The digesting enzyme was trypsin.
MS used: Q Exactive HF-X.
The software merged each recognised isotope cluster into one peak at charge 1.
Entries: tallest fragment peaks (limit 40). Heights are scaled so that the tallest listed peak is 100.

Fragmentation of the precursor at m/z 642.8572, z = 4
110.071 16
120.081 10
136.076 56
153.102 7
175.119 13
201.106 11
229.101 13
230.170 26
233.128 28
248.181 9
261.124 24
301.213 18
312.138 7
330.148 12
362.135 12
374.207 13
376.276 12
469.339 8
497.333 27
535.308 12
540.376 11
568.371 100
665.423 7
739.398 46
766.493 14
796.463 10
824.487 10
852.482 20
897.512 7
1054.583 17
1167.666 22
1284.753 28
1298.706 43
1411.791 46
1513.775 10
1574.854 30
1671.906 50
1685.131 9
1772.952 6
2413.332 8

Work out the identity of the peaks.
175.119 y1, 766.493 y4, 1054.583 y6, 1167.666 y7, 1298.706 y8, 1411.791 y9, 1574.854 y10, 1671.906 y11, 1772.952 y12, 301.213 b1, 497.333 b3, 568.371 b4, 665.423 b5, 796.463 b6, 897.512 b7, 469.339 a3, 540.376 a4, 201.106 internal PM-CO, 229.101 internal PM, 233.128 internal PY-CO, 261.124 internal PY, 312.138 internal PMT-H2O, 330.148 internal PMT, 374.207 internal PYL, 110.071 immonium H, 136.076 immonium Y, 230.170 tag ion

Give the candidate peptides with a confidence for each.
[TMT6plex]-APVAPMTPYLMLC[Carbamidomethyl]QPHK[TMT6plex]R 99%

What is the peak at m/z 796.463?
Peak at m/z 796.463, assigned b6: the first 6 residues (APVAPM), charge 1+.

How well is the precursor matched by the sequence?
The calculated m/z comes out at 642.8559, for an error of +2.0 ppm.